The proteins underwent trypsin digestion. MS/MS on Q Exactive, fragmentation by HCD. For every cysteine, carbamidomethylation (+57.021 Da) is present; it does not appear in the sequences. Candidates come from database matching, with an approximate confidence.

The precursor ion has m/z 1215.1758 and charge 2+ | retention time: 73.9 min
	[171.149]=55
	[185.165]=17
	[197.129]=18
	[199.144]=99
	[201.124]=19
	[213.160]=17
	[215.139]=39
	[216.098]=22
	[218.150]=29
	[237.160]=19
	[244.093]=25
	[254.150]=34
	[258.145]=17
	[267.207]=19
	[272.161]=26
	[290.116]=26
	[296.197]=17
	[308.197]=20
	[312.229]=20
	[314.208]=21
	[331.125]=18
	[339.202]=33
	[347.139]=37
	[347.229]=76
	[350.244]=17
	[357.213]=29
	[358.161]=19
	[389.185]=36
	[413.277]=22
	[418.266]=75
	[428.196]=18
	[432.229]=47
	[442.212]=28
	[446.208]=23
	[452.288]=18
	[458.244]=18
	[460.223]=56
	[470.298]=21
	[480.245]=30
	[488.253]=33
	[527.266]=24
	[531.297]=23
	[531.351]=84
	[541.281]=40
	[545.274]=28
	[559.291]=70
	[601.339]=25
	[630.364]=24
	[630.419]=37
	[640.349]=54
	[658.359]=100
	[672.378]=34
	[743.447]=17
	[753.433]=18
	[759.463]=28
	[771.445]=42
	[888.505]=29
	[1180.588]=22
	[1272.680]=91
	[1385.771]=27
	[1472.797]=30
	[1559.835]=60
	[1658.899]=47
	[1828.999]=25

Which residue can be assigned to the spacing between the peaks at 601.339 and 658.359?
The residue matching the gap of 57.020 is glycine (G), residue mass 57.021.

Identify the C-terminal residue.
Lysine (K)

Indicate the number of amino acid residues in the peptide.
Number of residues: 24.

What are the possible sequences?
VVITGMGIVSSIGNNVEEVLASLK (confident, 99%)

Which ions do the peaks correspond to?
a2 = 171.149, int VI-CO = 185.165, int IT-H2O = 197.129, b2 = 199.144, int SI = 201.124, int VI = 213.160, int IT = 215.139, int ITG-H2O = 254.150, int SIG = 258.145, int ITG = 272.161, int TGM = 290.116, int VIT-H2O = 296.197, b3 = 312.229, int VIT = 314.208, int TGMG = 347.139, y3 = 347.229, int GIVS = 357.213, int VEE = 358.161, b4 = 413.277, y4 = 418.266, b5-H2O = 452.288, b5 = 470.298, y5 = 531.351, b6 = 601.339, a7 = 630.364, y6 = 630.419, b7-H2O = 640.349, b7 = 658.359, a8 = 743.447, b8-H2O = 753.433, y7 = 759.463, b8 = 771.445, y8 = 888.505, y12 = 1272.680, y13 = 1385.771, y14 = 1472.797, y15 = 1559.835, y16 = 1658.899, y18 = 1828.999

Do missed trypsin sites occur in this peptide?
Count: 0.

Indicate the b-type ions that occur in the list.
b2, b3, b4, b5, b6, b7 and b8.

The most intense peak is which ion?
The ion at m/z 658.359 is b7, corresponding to the first 7 residues (VVITGMG), charge 1+.

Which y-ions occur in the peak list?
y3, y4, y5, y6, y7, y8, y12, y13, y14, y15, y16 and y18.